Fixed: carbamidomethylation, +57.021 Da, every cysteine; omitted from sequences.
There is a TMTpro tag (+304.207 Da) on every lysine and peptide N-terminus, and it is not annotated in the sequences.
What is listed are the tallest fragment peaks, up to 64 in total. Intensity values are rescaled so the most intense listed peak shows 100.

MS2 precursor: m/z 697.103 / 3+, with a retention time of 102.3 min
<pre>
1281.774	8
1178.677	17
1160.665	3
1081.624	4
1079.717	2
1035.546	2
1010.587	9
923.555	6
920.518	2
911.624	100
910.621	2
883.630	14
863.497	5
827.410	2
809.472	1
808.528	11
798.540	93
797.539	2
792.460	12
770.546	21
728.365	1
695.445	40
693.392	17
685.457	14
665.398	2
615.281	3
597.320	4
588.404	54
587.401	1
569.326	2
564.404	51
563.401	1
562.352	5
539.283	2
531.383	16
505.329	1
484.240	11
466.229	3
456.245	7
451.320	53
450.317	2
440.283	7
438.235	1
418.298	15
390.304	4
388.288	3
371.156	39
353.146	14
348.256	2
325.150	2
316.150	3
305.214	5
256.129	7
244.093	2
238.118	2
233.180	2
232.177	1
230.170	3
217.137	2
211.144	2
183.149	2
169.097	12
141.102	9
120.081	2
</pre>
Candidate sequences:
* LLGPLLPASDLMLK | almost certain, 99%
Modified residues: only the fixed ones
Molecular formula: C85[13C]14H171N17[15N]4O24S
Order not shown by the fragments: none
Assigned peaks: 141.102 [PA-CO internal], 169.097 [PA internal], 183.149 [PL-CO internal], 211.144 [PL internal], 238.118 [PAS-H2O internal], 256.129 [PAS internal], 305.214 [cleaved tag], 316.150 [SDL internal], 371.156 [PASD internal], 390.304 [a1], 418.298 [b1], 451.320 [y1], 484.240 [PASDL internal], 531.383 [b2], 564.404 [y2], 588.404 [b3], 615.281 [PASDLM internal], 685.457 [b4], 695.445 [y3], 770.546 [a5], 798.540 [b5], 808.528 [y4], 883.630 [a6], 911.624 [b6], 923.555 [y5], 1010.587 [y6], 1079.717 [b8], 1081.624 [y7], 1160.665 [y8-H2O], 1178.677 [y8], 1281.774 [b10]

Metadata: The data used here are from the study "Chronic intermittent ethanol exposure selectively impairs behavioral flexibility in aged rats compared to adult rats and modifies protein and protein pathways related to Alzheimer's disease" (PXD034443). The analysed material came from Rattus norvegicus. Recorded for this sample: material: hippocampus; time: aged (70 weeks old at start); tmt mix: ethanol gavage and water gavage rats; fraction: 1. The protease here was trypsin. MS instrument: Q Exactive HF.